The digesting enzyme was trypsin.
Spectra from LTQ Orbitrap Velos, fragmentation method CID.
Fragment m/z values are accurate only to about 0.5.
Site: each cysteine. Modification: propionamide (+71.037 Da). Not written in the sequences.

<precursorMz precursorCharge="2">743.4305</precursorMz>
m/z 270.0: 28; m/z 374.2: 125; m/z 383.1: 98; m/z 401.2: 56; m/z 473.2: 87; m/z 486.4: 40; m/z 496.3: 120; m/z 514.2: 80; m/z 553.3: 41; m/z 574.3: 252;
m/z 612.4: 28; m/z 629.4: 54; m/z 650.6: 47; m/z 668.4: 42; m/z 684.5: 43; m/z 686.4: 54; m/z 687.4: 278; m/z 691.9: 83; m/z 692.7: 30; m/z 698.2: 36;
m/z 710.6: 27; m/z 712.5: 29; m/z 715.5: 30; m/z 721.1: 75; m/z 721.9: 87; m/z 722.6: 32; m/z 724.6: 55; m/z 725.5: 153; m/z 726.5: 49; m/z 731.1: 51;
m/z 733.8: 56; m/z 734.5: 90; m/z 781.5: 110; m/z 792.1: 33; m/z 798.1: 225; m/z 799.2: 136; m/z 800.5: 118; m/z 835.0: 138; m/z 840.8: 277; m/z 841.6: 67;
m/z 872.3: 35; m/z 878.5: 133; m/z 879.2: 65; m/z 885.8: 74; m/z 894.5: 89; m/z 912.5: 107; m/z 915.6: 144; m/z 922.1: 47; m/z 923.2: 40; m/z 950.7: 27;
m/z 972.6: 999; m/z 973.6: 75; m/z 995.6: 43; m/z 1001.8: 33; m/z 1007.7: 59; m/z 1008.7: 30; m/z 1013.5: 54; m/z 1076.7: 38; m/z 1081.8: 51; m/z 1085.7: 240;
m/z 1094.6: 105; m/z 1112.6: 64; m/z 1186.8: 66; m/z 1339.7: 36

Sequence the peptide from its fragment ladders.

Charge 2+ and m/z 743.4305 put the neutral mass of the precursor at 1484.846 Da.

Reading the y ions from the C-terminus, with water plus a proton (19.018) as the start:
y? 374.2: +355.2 = an unread stretch
y? 473.2: +99.0 = V
y? 574.3: +101.1 = T
y? 687.4: +113.1 = L/I
y? 800.5: +113.1 = L/I
y? 915.6: +115.1 = D
y? 972.6: +57.0 = G
y? 1085.7: +113.1 = L/I
y? 1186.8: +101.1 = T
MH+ minus the last y ion: 299.1 = a gap that fits L/I + W (order open)

From the N-terminus, the b series, with one proton (1.007) as its origin:
b? 401.2: +400.2 = an unread stretch
b? 514.2: +113.0 = L/I
b? 686.4: +172.2 = a gap that fits A + T, or D + G (order open)
b? 912.5: +226.1 = a gap that fits E + P, or L/I + L/I (order open)
b? 1013.5: +101.0 = T
b? 1112.6: +99.1 = V
b? 1339.7: +227.1 = a gap that fits A + R, or K/Q + V, or L/I + N (order open)
Whole peptide (MH+, less water) minus the last b ion: 128.1 = K/Q

Together the steps give <gap 299.1>TLGDLLTV<gap 227.1>(K/Q), with each open stretch written as its mass. Read L as L or I.

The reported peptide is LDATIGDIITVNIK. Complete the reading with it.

LDA accounts for the 299.1 gap (calc. 299.148).
NI accounts for the 227.1 gap (calc. 227.127).
The peptide's calculated mass is 1484.845 Da.

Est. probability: 99%
Peak annotations:
- 374.2: y3
- 383.1: b4-18
- 401.2: b4
- 473.2: y4
- 486.4: a5
- 496.3: b5-18
- 514.2: b5
- 553.3: b6-18
- 574.3: y5
- 629.4: y12^2
- 668.4: b7-18
- 686.4: b7
- 687.4: y6
- 734.5: precursor-18^2
- 781.5: b8-18
- 800.5: y7
- 894.5: b9-18
- 912.5: b9
- 915.6: y8
- 972.6: y9
- 973.6: y9 isotope
- 995.6: b10-18
- 1013.5: b10
- 1085.7: y10
- 1094.6: b11-18
- 1112.6: b11
- 1186.8: y11
- 1339.7: b13